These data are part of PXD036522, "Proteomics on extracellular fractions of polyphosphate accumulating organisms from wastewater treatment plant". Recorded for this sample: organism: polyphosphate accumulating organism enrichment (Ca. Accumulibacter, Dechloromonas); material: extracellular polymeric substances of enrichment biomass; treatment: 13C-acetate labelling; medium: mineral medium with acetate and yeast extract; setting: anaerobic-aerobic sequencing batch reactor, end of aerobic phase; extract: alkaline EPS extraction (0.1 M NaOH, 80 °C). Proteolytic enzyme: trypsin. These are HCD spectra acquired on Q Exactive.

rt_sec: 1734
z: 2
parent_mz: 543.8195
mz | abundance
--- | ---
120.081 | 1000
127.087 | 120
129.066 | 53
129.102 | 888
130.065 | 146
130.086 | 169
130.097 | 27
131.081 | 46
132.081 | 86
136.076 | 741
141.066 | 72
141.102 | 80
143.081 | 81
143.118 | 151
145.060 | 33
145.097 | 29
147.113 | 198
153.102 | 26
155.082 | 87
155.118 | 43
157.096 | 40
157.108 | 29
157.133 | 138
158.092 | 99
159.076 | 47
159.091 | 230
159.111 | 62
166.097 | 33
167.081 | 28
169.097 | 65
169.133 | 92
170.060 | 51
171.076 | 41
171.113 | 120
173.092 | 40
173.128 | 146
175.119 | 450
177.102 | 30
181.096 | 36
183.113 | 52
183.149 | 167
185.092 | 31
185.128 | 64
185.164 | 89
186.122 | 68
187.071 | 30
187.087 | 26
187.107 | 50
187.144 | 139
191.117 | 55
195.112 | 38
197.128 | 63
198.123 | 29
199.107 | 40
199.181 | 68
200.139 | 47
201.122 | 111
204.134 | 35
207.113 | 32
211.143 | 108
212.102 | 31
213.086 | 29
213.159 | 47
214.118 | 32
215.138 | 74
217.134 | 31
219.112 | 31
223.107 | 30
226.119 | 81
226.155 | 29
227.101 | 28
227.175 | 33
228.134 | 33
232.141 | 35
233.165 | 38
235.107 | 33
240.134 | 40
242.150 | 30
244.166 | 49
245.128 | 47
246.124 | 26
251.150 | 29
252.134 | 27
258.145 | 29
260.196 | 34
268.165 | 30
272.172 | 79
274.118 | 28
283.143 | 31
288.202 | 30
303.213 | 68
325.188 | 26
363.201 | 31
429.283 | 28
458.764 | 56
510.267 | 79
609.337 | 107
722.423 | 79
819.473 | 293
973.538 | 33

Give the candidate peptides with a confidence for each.
LGPPLVFTSR 0.99

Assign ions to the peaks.
mz,ion
175.119,y1
363.201,y3
510.267,y4
609.337,y5
722.423,y6
819.473,y7
458.764,y8++
973.538,y9
171.113,b2
268.165,b3
157.108,y1-H2O
158.092,y1-NH3
245.128,y2-NH3
153.102,b2-H2O
143.118,a2
252.134,int. GPP
120.081,F immonium

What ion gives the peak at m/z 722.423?
At m/z 722.423: y6, corresponding to the last 6 residues (LVFTSR), charge 1+.

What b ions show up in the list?
b2 and b3.

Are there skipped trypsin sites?
No, none.